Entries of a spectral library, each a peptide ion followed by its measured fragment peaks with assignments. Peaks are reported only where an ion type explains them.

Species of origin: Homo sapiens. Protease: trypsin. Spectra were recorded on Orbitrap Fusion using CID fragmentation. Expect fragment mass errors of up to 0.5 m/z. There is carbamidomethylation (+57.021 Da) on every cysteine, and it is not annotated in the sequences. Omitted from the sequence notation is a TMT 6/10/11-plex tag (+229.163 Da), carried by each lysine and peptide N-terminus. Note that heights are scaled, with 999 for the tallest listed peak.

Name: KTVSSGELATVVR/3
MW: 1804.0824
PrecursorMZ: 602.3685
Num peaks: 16
294.3 100 b1 2+
345.0 279 b2 2+
394.5 430 y7 2+ or b3 2+
437.8 180 b4 2+
481.3 91 b5 2+
509.9 141 y10 2+ or b6 2+
545.4 217 y5
574.6 817 b7 2+
596.7 555 p-H2O 3+
631.2 560 b8 2+
658.3 211 y6
666.7 629 b9 2+
708.2 999 b10-H2O 2+
717.2 724 b10 2+
757.6 465 b11-H2O 2+
815.8 268 b12 2+
Est. probability: 0.99